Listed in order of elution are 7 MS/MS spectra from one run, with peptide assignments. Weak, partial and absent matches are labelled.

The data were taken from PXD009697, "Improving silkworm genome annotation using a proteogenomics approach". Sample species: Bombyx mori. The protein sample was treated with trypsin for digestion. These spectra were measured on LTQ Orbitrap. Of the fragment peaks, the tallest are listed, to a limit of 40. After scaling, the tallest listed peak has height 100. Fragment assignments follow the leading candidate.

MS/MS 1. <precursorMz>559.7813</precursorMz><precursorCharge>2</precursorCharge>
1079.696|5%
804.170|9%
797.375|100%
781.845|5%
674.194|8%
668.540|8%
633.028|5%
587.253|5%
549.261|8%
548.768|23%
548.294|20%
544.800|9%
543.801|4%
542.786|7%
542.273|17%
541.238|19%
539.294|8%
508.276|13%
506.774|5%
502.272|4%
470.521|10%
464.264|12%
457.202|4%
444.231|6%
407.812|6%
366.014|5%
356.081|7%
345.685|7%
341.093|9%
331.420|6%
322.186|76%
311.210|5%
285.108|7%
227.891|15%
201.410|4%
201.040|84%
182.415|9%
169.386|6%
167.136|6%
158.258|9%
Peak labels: none made
Possible peptides: unidentified

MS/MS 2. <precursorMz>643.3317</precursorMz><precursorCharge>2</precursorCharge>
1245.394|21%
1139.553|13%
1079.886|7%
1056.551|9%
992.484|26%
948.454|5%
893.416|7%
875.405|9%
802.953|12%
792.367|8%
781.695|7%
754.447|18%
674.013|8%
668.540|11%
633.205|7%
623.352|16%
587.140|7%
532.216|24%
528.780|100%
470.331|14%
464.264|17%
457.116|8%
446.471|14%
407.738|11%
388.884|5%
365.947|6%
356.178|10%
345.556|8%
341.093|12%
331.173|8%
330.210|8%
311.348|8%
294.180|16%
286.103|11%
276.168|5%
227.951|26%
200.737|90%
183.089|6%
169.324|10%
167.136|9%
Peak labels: y2 (294.180); y6 (754.447); b4 (532.216); b6 (792.367); b7 (893.416); b8 (992.484); b9 (1139.553); y2-H2O (276.168); y5-H2O (623.352); b7-H2O (875.405)
Possible peptides:
1. RVC[+58.0055]N[+0.9840]IFTVFK (80%)
2. another sequence or form (20%)

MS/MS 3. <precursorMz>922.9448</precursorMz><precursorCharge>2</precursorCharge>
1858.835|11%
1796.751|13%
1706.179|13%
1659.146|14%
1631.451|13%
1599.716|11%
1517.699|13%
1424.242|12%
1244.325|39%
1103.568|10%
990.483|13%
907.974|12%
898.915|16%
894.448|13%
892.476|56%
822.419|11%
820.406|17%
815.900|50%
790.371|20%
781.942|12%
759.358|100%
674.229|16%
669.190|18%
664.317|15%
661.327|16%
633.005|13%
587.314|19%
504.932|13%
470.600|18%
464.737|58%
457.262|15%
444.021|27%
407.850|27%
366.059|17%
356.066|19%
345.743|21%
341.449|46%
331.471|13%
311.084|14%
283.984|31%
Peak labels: y5 (661.327); y6 (790.371); y8 (990.483); y9 (1103.568); y13 (1517.699); y13 2+ (759.358); y14 2+ (815.900); b14 (1599.716)
Possible peptides:
1. VDIPN[+0.9840]SN[+0.9840]LTVEYHDVK (85%)
2. another sequence or form (15%)

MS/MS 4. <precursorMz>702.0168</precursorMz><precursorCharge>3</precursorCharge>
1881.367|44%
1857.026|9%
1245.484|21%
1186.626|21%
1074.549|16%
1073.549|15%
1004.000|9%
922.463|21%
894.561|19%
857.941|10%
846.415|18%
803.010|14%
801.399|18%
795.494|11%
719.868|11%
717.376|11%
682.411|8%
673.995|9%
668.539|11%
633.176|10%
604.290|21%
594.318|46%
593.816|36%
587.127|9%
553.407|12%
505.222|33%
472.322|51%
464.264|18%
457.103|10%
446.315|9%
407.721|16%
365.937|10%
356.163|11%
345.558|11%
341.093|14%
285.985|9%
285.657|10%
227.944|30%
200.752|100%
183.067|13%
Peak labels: y12 2+ (719.868); y13 2+ (801.399); y14 2+ (857.941); y15 2+ (922.463); y16 2+ (1004.000)
Possible peptides:
1. PYEIYPYFFVDSHVISK (75%)
2. another sequence or form (25%)

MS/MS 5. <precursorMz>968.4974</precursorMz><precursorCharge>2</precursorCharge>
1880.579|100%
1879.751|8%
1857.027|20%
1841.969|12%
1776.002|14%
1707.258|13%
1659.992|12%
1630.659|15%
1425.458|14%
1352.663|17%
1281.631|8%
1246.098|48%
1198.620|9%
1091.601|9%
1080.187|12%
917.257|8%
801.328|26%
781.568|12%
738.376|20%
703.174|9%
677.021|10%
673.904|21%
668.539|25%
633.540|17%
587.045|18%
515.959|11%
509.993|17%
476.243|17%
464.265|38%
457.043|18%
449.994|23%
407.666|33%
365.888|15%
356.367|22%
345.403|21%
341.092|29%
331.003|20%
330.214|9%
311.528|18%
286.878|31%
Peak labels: y4 (476.243); y6 (738.376); y11 (1281.631); y12 (1352.663); b11 (1198.620)
Possible peptides:
1. Q[+0.9840]ELLVASN[+0.9840]DLLYVTAER (65%)
2. another sequence or form (35%)

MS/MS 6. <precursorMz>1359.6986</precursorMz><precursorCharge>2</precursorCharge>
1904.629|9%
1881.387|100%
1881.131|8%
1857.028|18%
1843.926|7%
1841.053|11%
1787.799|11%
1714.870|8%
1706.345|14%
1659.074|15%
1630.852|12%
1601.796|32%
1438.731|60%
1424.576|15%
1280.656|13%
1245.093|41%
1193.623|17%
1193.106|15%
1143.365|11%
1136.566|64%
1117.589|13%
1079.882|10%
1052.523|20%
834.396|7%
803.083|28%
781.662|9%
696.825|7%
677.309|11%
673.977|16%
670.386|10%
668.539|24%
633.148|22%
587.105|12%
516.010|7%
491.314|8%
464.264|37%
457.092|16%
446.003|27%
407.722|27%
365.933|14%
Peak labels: y6 (670.386); y12 (1438.731); y13 (1601.796); y14 (1714.870); y15 (1843.926); y17 2+ (1052.523); y19 2+ (1136.566); y20 2+ (1193.106); b10 (1117.589); b11 (1280.656)
Possible peptides:
1. GLYLPAPYEIYPYFFVDSHVISK (90%)

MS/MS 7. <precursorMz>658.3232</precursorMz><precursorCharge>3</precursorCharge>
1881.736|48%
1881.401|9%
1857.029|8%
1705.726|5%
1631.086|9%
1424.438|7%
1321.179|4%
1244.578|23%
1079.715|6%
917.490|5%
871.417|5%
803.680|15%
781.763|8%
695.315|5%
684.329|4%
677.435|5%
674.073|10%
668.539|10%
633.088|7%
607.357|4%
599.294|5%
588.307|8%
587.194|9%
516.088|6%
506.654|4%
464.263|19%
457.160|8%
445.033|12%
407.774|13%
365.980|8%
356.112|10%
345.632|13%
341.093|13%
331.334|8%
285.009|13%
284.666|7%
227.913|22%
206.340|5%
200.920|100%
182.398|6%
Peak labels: y6 (588.307)
Possible peptides:
1. YEVYAMDVLISTGEAVGR (60%)
2. another sequence or form (40%)